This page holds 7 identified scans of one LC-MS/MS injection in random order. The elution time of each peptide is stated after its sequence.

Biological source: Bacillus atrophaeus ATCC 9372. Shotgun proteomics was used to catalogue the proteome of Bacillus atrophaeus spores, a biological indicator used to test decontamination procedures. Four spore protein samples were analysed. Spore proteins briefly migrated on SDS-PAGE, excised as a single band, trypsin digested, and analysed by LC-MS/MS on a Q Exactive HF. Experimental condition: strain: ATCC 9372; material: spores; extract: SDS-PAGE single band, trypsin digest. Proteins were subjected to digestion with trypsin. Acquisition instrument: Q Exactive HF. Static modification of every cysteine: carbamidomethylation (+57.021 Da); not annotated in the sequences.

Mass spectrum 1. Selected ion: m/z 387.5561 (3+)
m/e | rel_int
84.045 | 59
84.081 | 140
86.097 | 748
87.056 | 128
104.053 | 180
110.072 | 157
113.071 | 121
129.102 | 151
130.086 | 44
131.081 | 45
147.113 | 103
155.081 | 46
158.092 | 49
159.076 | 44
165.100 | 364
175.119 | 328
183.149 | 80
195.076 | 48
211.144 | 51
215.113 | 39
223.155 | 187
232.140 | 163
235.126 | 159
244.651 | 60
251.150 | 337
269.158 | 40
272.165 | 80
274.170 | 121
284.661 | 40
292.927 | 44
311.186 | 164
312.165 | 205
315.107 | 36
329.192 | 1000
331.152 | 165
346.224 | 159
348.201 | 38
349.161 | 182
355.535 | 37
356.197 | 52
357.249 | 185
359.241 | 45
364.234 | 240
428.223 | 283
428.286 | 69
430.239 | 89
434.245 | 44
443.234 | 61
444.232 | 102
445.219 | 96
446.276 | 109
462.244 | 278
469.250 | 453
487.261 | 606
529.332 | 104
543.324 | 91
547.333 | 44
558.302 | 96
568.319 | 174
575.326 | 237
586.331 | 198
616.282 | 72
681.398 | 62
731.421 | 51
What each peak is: 175.119 -> y1 +R, 232.140 -> y2 +G, 329.192 -> y3 +P, 165.100 -> y3++, 430.239 -> y4 +T, 487.261 -> y5 +G, 586.331 -> y6 +V, 349.161 -> b3 +NPH, 462.244 -> b4 +I, 575.326 -> b5 +I, 731.421 -> b7 +VG, 158.092 -> y1-NH3, 215.113 -> y2-NH3, 312.165 -> y3-NH3, 469.250 -> y5-H2O, 235.126 -> y5-H2O++, 568.319 -> y6-H2O, 284.661 -> y6-H2O++, 681.398 -> y7-H2O, 195.076 -> b2-NH3, 331.152 -> b3-H2O, 444.232 -> b4-H2O, 445.219 -> b4-NH3, 558.302 -> b5-NH3, 87.056 -> a1, 547.333 -> a5, 131.081 -> int GT-CO, 155.081 -> int PG, 159.076 -> int GT, 223.155 -> int HI-CO, 251.150 -> int HI, 348.201 -> int PHI, 364.234 -> int HII, 86.097 -> imm(L/I), 110.072 -> imm(H)
Possible peptides:
* NPHIIVGTPGR | 0.99
RT (min): 40.0

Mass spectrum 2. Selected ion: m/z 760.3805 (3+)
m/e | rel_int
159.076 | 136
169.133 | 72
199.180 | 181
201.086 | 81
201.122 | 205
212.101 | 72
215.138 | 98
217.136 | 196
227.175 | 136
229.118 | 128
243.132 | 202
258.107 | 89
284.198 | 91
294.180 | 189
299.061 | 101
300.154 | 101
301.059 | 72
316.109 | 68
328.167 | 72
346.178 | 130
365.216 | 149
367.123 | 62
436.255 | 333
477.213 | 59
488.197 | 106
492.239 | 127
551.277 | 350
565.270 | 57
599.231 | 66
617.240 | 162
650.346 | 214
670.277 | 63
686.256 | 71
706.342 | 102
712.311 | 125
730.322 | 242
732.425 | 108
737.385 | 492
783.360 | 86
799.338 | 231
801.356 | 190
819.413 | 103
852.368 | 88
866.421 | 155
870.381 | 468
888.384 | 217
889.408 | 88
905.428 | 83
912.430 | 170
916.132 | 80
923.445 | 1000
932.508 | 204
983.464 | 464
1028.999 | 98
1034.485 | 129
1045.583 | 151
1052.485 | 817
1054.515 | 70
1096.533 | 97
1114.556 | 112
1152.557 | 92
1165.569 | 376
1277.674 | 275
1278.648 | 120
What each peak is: 294.180 -> y2 +FK, 365.216 -> y3 +A, 436.255 -> y4 +A, 551.277 -> y5 +D, 650.346 -> y6 +V, 737.385 -> y7 +S, 866.421 -> y8 +E, 923.445 -> y9 +G, 1052.485 -> y10 +E, 1165.569 -> y11 +I, 1278.648 -> y12 +L, 159.076 -> b2 +AS, 488.197 -> b5 +AEE, 617.240 -> b6 +E, 730.322 -> b7 +L, 801.356 -> b8 +A, 888.384 -> b9 +S, 1114.556 -> b11 +IL, 905.428 -> y9-H2O, 1034.485 -> y10-H2O, 212.101 -> b3-H2O, 599.231 -> b6-H2O, 712.311 -> b7-H2O, 870.381 -> b9-H2O, 983.464 -> b10-H2O, 199.180 -> int IL-CO, 201.086 -> int AE, 201.122 -> int SI, 215.138 -> int EL-CO, 227.175 -> int IL, 243.132 -> int EL, 258.107 -> int DAA, 300.154 -> int IEG
Possible peptides:
* ASAEEELASILIEGESVDAAFK | 0.99
RT (min): 122.5

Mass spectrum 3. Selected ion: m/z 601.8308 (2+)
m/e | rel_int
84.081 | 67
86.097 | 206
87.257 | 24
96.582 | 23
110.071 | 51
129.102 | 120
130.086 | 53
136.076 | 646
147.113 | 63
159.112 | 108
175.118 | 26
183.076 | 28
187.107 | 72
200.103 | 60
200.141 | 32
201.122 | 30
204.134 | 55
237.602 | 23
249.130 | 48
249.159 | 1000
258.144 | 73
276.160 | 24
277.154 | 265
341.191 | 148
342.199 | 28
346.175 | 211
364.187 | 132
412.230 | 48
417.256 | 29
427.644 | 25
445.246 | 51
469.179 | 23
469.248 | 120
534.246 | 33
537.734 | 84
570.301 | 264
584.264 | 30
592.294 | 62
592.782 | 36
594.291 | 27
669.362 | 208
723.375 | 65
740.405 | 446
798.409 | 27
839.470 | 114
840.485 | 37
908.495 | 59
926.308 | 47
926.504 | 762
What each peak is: 147.113 -> y1 +K, 204.134 -> y2 +G, 341.191 -> y3 +H, 412.230 -> y4 +A, 469.248 -> y5 +G, 570.301 -> y6 +T, 669.362 -> y7 +V, 740.405 -> y8 +A, 839.470 -> y9 +V, 926.504 -> y10 +S, 277.154 -> b2 +YI, 364.187 -> b3 +S, 129.102 -> y1-H2O, 130.086 -> y1-NH3, 187.107 -> y2-NH3, 723.375 -> y8-NH3, 908.495 -> y10-H2O, 346.175 -> b3-H2O, 445.246 -> b4-H2O, 249.159 -> a2, 201.122 -> int IS, 258.144 -> int SVA, 84.081 -> imm(K-NH3), 86.097 -> imm(L/I), 110.071 -> imm(H), 136.076 -> imm(Y)
Possible peptides:
* YISVAVTGAHGK | 0.99
RT (min): 38.9

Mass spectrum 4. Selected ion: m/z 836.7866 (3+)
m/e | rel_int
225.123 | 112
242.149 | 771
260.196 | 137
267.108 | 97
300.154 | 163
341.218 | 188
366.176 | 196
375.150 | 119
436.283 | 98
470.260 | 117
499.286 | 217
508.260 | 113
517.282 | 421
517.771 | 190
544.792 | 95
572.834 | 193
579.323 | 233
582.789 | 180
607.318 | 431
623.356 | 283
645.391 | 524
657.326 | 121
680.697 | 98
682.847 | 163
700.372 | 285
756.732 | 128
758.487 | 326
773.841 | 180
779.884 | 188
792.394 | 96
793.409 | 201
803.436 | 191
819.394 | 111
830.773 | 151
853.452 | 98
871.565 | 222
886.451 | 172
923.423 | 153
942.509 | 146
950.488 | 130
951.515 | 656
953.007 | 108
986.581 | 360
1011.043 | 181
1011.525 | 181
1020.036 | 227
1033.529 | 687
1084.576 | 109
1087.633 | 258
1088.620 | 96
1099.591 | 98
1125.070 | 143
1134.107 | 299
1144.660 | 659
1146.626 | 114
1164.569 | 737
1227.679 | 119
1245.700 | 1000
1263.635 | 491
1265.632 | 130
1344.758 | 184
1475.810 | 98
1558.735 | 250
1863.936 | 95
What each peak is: 260.196 -> y2 +IK, 645.391 -> y5 +KEQ, 871.565 -> y7 +LI, 436.283 -> y7++, 986.581 -> y8 +D, 1087.633 -> y9 +T, 1144.660 -> y10 +G, 572.834 -> y10++, 1245.700 -> y11 +T, 623.356 -> y11++, 1344.758 -> y12 +V, 1475.810 -> y13 +M, 853.452 -> y15++ +TE, 951.515 -> y17++ +PV, 1020.036 -> y18++ +H, 1084.576 -> y19++ +E, 1134.107 -> y20++ +V, 242.149 -> b2 +IQ, 341.218 -> b3 +V, 470.260 -> b4 +E, 607.318 -> b5 +H, 803.436 -> b7 +PV, 1033.529 -> b9 +TE, 1164.569 -> b10 +M, 582.789 -> b10++, 1263.635 -> b11 +V, 682.847 -> b12++ +T, 819.394 -> b15++ +GTD, 1863.936 -> b17 +LI, 1125.070 -> b20++ +KEQ, 499.286 -> y4-H2O, 1227.679 -> y11-H2O, 942.509 -> y17-H2O++, 1011.043 -> y18-H2O++, 1011.525 -> y18-NH3++, 225.123 -> b2-NH3, 508.260 -> b9-H2O++, 579.323 -> a5, 830.773 -> prec-H2O+++, 267.108 -> int EH, 366.176 -> int VEH, 375.150 -> int TGTD, 657.326 -> int PVTEMV
Possible peptides:
* IQVEHPVTEMVTGTDLIKEQIK | 0.99
RT (min): 92.0

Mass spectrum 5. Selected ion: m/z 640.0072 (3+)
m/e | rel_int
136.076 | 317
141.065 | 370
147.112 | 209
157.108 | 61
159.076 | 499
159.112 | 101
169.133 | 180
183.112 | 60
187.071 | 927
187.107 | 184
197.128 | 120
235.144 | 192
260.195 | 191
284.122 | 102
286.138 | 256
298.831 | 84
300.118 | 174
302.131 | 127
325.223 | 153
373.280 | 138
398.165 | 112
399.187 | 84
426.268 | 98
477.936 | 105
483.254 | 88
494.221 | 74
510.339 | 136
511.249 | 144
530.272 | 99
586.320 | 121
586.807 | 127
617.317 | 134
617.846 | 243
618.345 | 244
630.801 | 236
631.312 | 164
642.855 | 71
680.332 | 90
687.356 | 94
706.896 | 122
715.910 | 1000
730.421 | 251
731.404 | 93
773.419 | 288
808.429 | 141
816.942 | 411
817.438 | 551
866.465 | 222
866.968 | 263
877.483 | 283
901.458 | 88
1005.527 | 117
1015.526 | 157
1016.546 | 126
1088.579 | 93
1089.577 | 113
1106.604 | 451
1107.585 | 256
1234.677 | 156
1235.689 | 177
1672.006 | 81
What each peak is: 147.112 -> y1 +K, 260.195 -> y2 +I, 373.280 -> y3 +I, 510.339 -> y4 +H, 730.421 -> y6 +GY, 877.483 -> y7 +F, 1005.527 -> y8 +Q, 1106.604 -> y9 +T, 1234.677 -> y10 +K, 617.846 -> y10++, 715.910 -> y12++ +PV, 773.419 -> y13++ +D, 816.942 -> y14++ +S, 866.465 -> y15++ +V, 187.071 -> b2 +GE, 286.138 -> b3 +V, 1088.579 -> y9-H2O, 1089.577 -> y9-NH3, 706.896 -> y12-H2O++, 808.429 -> y14-NH3++, 159.076 -> a2, 159.112 -> int VS-CO, 169.133 -> int PV-CO, 187.107 -> int VS, 197.128 -> int PV, 284.122 -> int VSD-H2O, 300.118 -> int SDP, 302.131 -> int VSD, 325.223 -> int PVK, 399.187 -> int VSDP, 426.268 -> int PVKT, 136.076 -> imm(Y), 618.345 -> y10++ M+1, 817.438 -> y14++ M+1, 866.968 -> y15++ M+1, 1235.689 -> y10 M+1
Possible peptides:
* GEVSDPVKTQFGYHIIK | 0.99
RT (min): 68.4

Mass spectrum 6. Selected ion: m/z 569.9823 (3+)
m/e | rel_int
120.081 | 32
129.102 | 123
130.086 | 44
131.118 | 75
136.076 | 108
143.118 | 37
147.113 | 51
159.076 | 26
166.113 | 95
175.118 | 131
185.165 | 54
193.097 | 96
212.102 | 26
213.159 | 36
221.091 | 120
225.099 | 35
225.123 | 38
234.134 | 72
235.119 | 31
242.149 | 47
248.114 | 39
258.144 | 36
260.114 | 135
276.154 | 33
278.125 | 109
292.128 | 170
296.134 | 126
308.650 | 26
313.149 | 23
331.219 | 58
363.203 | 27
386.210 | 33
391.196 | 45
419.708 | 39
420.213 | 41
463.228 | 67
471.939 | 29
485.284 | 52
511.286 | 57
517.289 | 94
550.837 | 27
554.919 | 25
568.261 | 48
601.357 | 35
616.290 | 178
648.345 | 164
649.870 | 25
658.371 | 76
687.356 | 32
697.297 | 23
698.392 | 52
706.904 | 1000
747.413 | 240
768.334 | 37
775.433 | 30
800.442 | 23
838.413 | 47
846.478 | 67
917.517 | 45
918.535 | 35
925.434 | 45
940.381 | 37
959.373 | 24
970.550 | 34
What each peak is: 175.118 -> y1 +R, 331.219 -> y2 +R, 166.113 -> y2++, 550.837 -> y9++, 601.357 -> y10++ +T, 658.371 -> y11++ +N, 706.904 -> y12++ +P, 775.433 -> y13++ +H, 517.289 -> y13+++, 159.076 -> b2 +AS, 296.134 -> b3 +H, 687.356 -> y5-NH3, 800.442 -> y6-NH3, 970.550 -> y8-NH3, 485.284 -> y8-H2O++, 649.870 -> y11-NH3++, 698.392 -> y12-NH3++, 278.125 -> b3-H2O, 313.149 -> int PNT
Possible peptides:
* ASHPNTLAVIMIERR | 0.99
Further peaks fit a co-eluting peptide: GYAVVYVNPR (2+), giving 221.091 -> b2, 292.128 -> b3, 391.196 -> b4, 648.345 -> y5, 747.413 -> y6, 846.478 -> y7, 917.517 -> y8
RT (min): 64.2

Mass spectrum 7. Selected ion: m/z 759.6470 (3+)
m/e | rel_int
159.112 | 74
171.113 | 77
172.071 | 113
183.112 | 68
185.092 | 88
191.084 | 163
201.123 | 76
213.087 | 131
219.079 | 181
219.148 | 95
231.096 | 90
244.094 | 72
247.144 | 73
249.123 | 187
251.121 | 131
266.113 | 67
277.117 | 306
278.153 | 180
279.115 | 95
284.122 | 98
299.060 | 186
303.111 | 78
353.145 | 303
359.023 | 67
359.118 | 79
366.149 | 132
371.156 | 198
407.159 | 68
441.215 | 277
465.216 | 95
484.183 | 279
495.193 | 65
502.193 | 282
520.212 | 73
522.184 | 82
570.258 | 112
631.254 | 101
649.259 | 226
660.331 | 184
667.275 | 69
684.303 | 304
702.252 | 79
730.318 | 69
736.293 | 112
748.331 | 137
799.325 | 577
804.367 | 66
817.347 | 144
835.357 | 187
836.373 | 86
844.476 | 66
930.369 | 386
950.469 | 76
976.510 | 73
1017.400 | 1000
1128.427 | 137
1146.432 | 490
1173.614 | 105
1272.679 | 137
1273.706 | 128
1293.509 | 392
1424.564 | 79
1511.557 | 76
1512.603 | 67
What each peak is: 278.153 -> y2 +MK, 441.215 -> y3 +Y, 570.258 -> y4 +E, 684.303 -> y5 +N, 799.325 -> y6 +D, 930.369 -> y7 +M, 1017.400 -> y8 +S, 1146.432 -> y9 +E, 1293.509 -> y10 +F, 1424.564 -> y11 +M, 231.096 -> b2 +ET, 520.212 -> b5 +ASM, 667.275 -> b6 +F, 277.117 -> y4-NH3++, 1128.427 -> y9-H2O, 213.087 -> b2-H2O, 284.122 -> b3-H2O, 371.156 -> b4-H2O, 502.193 -> b5-H2O, 649.259 -> b6-H2O, 748.331 -> b7-H2O, 835.357 -> b8-H2O, 191.084 -> int SM-CO, 219.079 -> int SM, 219.148 -> int FV-CO, 244.094 -> int NE, 247.144 -> int FV, 251.121 -> int MF-CO, 279.115 -> int MF, 359.118 -> int DNE, 366.149 -> int SMF, 465.216 -> int SMFV, 495.193 -> int SMFE, 522.184 -> int DNEY
Possible peptides:
* ETASMFVSMFESMDNEYMK | 0.99
RT (min): 120.5